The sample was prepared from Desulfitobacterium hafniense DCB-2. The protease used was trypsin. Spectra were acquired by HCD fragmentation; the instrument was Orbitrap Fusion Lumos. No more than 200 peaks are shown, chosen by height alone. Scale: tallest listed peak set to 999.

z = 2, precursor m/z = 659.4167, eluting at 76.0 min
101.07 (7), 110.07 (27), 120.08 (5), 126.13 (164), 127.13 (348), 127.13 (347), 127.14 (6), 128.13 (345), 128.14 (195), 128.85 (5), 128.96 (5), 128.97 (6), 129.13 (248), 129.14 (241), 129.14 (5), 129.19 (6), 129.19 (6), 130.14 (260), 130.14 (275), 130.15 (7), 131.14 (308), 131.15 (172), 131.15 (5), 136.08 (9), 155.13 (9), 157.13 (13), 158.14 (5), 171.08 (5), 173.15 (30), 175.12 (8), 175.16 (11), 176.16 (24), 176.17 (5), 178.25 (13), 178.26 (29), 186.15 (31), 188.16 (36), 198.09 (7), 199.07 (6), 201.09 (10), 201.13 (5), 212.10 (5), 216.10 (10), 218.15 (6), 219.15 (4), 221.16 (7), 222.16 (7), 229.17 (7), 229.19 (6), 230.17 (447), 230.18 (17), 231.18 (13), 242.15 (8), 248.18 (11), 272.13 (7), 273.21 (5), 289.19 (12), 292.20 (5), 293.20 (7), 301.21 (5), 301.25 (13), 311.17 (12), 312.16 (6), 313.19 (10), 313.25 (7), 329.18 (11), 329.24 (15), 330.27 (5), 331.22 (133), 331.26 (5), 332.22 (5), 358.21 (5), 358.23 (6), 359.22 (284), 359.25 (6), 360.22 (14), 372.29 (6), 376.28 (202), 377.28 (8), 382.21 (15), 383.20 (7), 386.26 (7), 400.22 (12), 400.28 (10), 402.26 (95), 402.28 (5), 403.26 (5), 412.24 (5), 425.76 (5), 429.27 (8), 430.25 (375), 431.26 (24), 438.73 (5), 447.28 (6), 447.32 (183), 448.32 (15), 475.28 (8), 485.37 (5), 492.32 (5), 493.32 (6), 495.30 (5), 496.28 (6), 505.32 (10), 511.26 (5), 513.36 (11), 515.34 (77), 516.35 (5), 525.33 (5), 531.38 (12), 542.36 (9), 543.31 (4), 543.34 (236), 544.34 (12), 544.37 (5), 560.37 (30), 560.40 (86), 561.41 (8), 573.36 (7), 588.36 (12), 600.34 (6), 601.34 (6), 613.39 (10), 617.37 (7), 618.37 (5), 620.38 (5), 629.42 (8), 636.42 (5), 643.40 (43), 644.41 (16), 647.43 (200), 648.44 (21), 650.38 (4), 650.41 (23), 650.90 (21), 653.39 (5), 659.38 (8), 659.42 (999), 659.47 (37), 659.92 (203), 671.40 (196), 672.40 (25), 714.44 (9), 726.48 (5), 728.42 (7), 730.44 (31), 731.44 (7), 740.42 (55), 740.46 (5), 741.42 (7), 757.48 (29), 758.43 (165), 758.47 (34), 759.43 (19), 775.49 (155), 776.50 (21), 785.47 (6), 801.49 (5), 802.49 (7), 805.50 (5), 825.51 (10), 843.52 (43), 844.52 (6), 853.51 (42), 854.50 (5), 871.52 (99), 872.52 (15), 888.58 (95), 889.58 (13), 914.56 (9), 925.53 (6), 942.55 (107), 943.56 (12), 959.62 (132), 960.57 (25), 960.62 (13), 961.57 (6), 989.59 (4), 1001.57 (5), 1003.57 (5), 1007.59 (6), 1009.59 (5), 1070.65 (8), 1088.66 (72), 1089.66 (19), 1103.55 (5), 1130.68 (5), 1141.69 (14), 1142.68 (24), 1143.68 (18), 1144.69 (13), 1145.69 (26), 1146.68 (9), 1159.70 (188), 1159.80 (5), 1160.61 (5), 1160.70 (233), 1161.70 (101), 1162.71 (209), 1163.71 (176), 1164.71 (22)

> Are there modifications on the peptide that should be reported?
Yes. Present: a TMT 6/10/11-plex tag on the N-terminus and a TMT 6/10/11-plex tag on K8.

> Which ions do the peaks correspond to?
| m/z | ion |
|---|---|
| 101.07 | Q immonium |
| 126.13 | reporter ion |
| 127.13 | reporter ion |
| 127.13 | reporter ion |
| 127.14 | reporter ion |
| 128.13 | reporter ion |
| 128.14 | reporter ion |
| 129.13 | reporter ion |
| 129.14 | reporter ion |
| 129.14 | reporter ion |
| 130.14 | reporter ion |
| 130.14 | reporter ion |
| 130.15 | reporter ion |
| 131.14 | reporter ion |
| 131.15 | reporter ion |
| 131.15 | reporter ion |
| 198.09 | internal-QS-H2O |
| 201.13 | internal-SL |
| 216.10 | internal-QS |
| 230.17 | whole tag |
| 231.18 | whole tag isotope |
| 242.15 | internal-IQ |
| 311.17 | internal-IQS-H2O |
| 313.19 | internal-AIQ |
| 329.18 | internal-IQS |
| 331.22 | a1 |
| 332.22 | a1 isotope |
| 359.22 | b1 |
| 359.25 | y1-NH3 |
| 360.22 | b1 isotope |
| 376.28 | y1 |
| 377.28 | y1 isotope |
| 400.22 | internal-AIQS |
| 402.26 | a2 |
| 403.26 | a2 isotope |
| 412.24 | b2-H2O |
| 430.25 | b2 |
| 431.26 | b2 isotope |
| 447.32 | y2 |
| 448.32 | y2 isotope |
| 515.34 | a3 |
| 516.35 | a3 isotope |
| 525.33 | b3-H2O |
| 543.34 | b3 |
| 544.34 | b3 isotope |
| 560.40 | y3 |
| 561.41 | y3 isotope |
| 629.42 | y4-H2O |
| 643.40 | a4 |
| 644.41 | a4 isotope |
| 647.43 | y4 |
| 648.44 | y4 isotope |
| 650.41 | precursor-H2O²⁺ |
| 650.90 | precursor-NH3²⁺ |
| 653.39 | b4-H2O |
| 659.42 | precursor²⁺ |
| 659.92 | precursor²⁺ isotope |
| 671.40 | b4 |
| 672.40 | b4 isotope |
| 730.44 | a5 |
| 731.44 | a5 isotope |
| 740.42 | b5-H2O |
| 741.42 | b5-H2O isotope |
| 757.48 | y5-H2O |
| 758.43 | b5 |
| 758.47 | y5-NH3 |
| 759.43 | b5 isotope |
| 775.49 | y5 |
| 776.50 | y5 isotope |
| 843.52 | a6 |
| 844.52 | a6 isotope |
| 853.51 | b6-H2O |
| 854.50 | b6-NH3 |
| 871.52 | b6 |
| 872.52 | b6 isotope |
| 888.58 | y6 |
| 889.58 | y6 isotope |
| 914.56 | a7 |
| 925.53 | b7-NH3 |
| 942.55 | b7 |
| 943.56 | b7 isotope |
| 959.62 | y7 |
| 960.62 | y7 isotope |

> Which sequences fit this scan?
1. [TMT6plex]-EAIQSLAK[TMT6plex]	almost certain, 99%

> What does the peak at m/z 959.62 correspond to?
m/z 959.62 is y7: the last 7 residues (AIQSLAK), charge 1+.